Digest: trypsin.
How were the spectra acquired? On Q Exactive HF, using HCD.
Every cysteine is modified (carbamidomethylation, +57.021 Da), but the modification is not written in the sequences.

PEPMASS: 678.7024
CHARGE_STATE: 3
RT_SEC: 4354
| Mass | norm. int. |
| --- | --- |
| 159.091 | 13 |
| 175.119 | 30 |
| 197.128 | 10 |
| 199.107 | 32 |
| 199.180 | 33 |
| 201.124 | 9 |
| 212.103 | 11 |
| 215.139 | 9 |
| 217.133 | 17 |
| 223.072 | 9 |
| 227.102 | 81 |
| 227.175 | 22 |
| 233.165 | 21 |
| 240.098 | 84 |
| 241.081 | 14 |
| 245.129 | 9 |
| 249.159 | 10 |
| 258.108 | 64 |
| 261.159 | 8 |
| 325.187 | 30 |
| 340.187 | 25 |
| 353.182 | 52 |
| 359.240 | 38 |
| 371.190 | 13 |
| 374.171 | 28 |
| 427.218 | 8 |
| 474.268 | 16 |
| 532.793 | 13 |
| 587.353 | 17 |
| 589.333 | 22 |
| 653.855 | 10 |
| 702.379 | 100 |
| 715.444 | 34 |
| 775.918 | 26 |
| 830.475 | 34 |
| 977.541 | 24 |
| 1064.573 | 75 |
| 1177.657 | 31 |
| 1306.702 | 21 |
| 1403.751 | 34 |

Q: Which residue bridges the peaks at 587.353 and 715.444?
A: The residue matching the gap of 128.091 is lysine (K), residue mass 128.095.

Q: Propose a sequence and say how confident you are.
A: EQIIFPEISFDKIDAIR, confident

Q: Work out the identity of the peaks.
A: 175.119: y1, 199.107: internal PE-28, 199.180: internal II-28, 201.124: internal IS, 217.133: internal FP-28, 227.102: internal PE, 227.175: internal II, 233.165: internal IF-28, 240.098: b2-18, 241.081: b2-17, 245.129: internal FP, 258.108: b2, 261.159: internal IF, 340.187: internal PEI, 353.182: b3-18, 359.240: y3, 371.190: b3, 374.171: internal FPE, 427.218: internal PEIS, 474.268: y4, 532.793: y9(2+), 587.353: y5, 589.333: y10(2+), 653.855: y11(2+), 702.379: y12(2+), 715.444: y6, 775.918: y13(2+), 830.475: y7, 977.541: y8, 1064.573: y9, 1177.657: y10, 1306.702: y11, 1403.751: y12

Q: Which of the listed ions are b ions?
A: b2 and b3.